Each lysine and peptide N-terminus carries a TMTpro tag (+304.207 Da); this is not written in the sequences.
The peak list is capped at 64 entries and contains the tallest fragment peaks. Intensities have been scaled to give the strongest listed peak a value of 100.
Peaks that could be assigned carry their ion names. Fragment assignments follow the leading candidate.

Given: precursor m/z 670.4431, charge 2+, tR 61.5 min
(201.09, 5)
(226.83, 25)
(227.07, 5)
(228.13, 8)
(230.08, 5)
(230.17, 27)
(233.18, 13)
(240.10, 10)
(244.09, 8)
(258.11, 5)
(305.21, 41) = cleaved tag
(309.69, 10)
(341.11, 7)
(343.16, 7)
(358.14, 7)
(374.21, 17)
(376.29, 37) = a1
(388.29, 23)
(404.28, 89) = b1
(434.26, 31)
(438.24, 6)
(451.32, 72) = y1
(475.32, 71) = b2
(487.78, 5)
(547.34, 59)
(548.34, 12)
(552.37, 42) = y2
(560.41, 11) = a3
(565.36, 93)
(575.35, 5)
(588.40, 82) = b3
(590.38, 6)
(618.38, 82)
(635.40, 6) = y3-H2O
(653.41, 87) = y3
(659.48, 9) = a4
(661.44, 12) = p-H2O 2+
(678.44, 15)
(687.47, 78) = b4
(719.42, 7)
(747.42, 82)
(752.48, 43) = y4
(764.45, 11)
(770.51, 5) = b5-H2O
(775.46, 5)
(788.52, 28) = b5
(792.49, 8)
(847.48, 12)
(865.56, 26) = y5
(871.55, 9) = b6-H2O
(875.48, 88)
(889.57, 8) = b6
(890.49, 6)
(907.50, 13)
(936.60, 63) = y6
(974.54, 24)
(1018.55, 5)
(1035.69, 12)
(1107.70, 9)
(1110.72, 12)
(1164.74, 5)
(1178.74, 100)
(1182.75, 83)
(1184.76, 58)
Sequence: VALVTTK
Probability correct: 99%
Modifications: only the fixed ones
Chemical formula: C49[13C]14H112N10[15N]4O16
Explained intensity: 44%
Bond coverage: 6 of 6
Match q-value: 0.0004
Protein: Threonine--tRNA ligase (thrS, Q6MML0)
Location: 63-69
Neutral mass: 1338.872 Da
Likely also present: ELAEQVQDNINK/3 at m/z 670.38, with b2 547.34, y2 565.36, b3 618.38, y3 678.44, b4 747.42, y4 792.49, b5 875.48, b6 974.54

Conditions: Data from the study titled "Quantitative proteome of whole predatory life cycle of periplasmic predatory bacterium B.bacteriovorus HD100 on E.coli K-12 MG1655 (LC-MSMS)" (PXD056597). Species: Bdellovibrio bacteriovorus HD100. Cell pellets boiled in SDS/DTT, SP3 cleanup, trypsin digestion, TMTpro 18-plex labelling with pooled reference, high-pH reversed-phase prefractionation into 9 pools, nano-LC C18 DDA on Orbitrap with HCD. Experimental condition: strain: HD100 and K-12 MG1655; material: cell pellet; genotype: wild type; medium: Ca/HEPES buffer. Protease used: trypsin. Measured on Orbitrap Fusion Lumos.